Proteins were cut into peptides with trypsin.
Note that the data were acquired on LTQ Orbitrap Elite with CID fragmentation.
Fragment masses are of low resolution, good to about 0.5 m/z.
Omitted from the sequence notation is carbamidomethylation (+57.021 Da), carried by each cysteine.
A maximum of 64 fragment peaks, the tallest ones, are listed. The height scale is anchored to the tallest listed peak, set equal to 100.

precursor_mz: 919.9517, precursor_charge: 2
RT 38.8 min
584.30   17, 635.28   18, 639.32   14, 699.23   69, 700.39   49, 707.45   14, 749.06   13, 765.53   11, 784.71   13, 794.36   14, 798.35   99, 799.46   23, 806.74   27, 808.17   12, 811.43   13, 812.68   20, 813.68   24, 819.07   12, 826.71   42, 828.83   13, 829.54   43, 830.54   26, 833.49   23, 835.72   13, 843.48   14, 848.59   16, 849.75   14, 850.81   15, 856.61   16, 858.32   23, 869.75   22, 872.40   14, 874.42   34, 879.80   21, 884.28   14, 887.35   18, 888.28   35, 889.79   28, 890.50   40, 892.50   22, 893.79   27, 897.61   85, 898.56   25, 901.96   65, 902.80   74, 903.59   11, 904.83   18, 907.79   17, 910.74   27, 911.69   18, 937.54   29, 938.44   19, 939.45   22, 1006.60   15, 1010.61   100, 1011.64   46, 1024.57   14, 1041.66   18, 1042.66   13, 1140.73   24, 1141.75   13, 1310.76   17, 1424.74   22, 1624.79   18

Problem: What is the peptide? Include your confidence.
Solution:
- TLAENSNVLVVDDFM(+15.99)R (prob. 99%)

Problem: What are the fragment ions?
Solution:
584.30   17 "y4", 635.28   18 "?", 639.32   14 "?", 699.23   69 "y5", 700.39   49 "?", 707.45   14 "?", 749.06   13 "?", 765.53   11 "?", 784.71   13 "?", 794.36   14 "?", 798.35   99 "y6", 799.46   23 "y6 13C", 806.74   27 "?", 808.17   12 "?", 811.43   13 "b8-H2O", 812.68   20 "?", 813.68   24 "?", 819.07   12 "?", 826.71   42 "?", 828.83   13 "?", 829.54   43 "b8", 830.54   26 "b8 13C", 833.49   23 "?", 835.72   13 "?", 843.48   14 "?", 848.59   16 "?", 849.75   14 "?", 850.81   15 "?", 856.61   16 "?", 858.32   23 "?", 869.75   22 "y15^2", 872.40   14 "?", 874.42   34 "?", 879.80   21 "?", 884.28   14 "?", 887.35   18 "?", 888.28   35 "?", 889.79   28 "?", 890.50   40 "?", 892.50   22 "?", 893.79   27 "?", 897.61   85 "y7", 898.56   25 "y7 13C", 901.96   65 "?", 902.80   74 "?", 903.59   11 "?", 904.83   18 "?", 907.79   17 "?", 910.74   27 "?", 911.69   18 "?", 937.54   29 "?", 938.44   19 "?", 939.45   22 "?", 1006.60   15 "?", 1010.61   100 "y8", 1011.64   46 "y8 13C", 1024.57   14 "b10-NH3", 1041.66   18 "b10", 1042.66   13 "b10 13C", 1140.73   24 "b11", 1141.75   13 "b11 13C", 1310.76   17 "y11", 1424.74   22 "y12", 1624.79   18 "y14"

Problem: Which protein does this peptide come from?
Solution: PurR: transcription regulator associated with purine metabolism (purR_1, A0A380DJ37), residues 192 to 207 (other genes whose proteins hold it: 2).

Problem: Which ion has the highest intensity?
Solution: m/z 1010.61 is identified as y8, representing the last 8 residues (LVVDDFMR), charge 1+.